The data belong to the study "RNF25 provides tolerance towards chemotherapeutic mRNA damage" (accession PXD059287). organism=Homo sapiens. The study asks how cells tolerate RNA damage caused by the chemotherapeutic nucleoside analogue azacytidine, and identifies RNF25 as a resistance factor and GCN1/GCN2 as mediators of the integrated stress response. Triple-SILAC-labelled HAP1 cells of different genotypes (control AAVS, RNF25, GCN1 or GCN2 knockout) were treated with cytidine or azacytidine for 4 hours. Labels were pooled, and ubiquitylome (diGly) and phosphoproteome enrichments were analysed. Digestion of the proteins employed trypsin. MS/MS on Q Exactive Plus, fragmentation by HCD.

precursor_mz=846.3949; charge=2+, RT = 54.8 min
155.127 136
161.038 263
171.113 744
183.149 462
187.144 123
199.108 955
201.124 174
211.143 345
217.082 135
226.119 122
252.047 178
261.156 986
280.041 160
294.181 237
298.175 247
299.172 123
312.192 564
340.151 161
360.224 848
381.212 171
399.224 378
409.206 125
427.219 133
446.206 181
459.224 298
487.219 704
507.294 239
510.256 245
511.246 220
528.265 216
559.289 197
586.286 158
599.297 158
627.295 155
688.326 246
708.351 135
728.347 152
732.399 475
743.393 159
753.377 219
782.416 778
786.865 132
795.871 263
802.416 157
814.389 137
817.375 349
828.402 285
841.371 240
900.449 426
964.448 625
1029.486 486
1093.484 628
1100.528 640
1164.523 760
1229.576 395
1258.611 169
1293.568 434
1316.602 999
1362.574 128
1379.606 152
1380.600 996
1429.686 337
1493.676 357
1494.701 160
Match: TPLSEAEFEEIM(ox)NR(+10)
Confidence in the match: secure, 99%
Modifications: oxidation on M12 and a heavy SILAC label on R14
Chemical formula: C65[13C]6H112N14[15N]4O27S
Matched intensity: 64%
Cleavages seen: 12 of 13
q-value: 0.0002
Protein match: Cleavage and polyadenylation specificity factor subunit 6 (CPSF6, Q16630)
Species: Homo sapiens
Neutral mass: 1690.775 Da
Ion assignments:
- a2+, 171.113
- int. PL-CO, 183.149
- b2+, 199.108
- int. LS, 201.124
- int. PL, 211.143
- int. SE, 217.082
- b3-H2O+, 294.181
- int. PLS, 298.175
- y2+, 299.172
- b3+, 312.192
- b4-H2O+, 381.212
- b4+, 399.224
- int. PLSE, 427.219
- y3+, 446.206
- b5-H2O+, 510.256
- b5+, 528.265
- y4+, 559.289
- b6+, 599.297
- int. PLSEAE, 627.295
- y5+, 688.326
- b7+, 728.347
- y6-CH4SO+, 753.377
- y13-H2O++, 786.865
- y13++, 795.871
- y6+, 817.375
- y7-CH4SO+, 900.449
- y7+, 964.448
- y8-CH4SO+, 1029.486
- y8+, 1093.484
- y9-CH4SO+, 1100.528
- y9+, 1164.523
- y10+, 1293.568
- y11-CH4SO+, 1316.602
- y11-H2O+, 1362.574
- y11+, 1380.600
- y12-CH4SO+, 1429.686
- y12+, 1493.676